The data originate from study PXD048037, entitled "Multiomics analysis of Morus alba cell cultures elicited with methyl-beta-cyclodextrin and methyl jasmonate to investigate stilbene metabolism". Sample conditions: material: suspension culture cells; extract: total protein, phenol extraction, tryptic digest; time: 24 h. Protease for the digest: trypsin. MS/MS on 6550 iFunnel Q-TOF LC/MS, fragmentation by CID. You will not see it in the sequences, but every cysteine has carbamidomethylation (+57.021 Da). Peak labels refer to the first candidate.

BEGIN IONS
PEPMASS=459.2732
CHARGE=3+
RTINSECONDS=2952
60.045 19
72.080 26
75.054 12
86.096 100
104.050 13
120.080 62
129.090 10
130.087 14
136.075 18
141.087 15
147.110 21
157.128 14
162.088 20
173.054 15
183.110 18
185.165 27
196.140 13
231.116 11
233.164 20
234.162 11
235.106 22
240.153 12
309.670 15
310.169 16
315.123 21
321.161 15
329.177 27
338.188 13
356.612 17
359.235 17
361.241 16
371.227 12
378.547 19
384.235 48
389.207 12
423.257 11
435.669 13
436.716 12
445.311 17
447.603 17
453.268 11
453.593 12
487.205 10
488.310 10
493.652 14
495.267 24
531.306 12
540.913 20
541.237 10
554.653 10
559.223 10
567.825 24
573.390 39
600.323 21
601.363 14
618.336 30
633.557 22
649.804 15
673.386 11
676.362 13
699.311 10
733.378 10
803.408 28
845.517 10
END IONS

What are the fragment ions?
86.096: L/I immonium; 120.080: F immonium; 384.235: b3; 573.390: y5; 618.336: b5; 803.408: b7; 329.177: b6-H2O++; 72.080: V immonium; 235.106: int. FS; 147.110: y1; 600.323: b5-H2O; 60.045: S immonium; 361.241: y3; 309.670: b5++; 130.087: y1-NH3; 338.188: b6++; 453.593: parent-NH3+++; 531.306: b4; 371.227: y7-NH3++; 423.257: y8++; 453.268: parent-H2O+++; 845.517: y8

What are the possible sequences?
RQVFSGQIVTLK (confidence 99%)

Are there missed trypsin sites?
The number of missed sites is 1: after R1.

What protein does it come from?
4-hydroxy-4-methyl-2-oxoglutarate aldolase (L484_015139, W9SHH1, Morus notabilis), residues 35 to 46; number of other genes with the same peptide: 1.

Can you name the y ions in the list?
y1, y3, y5 and y8.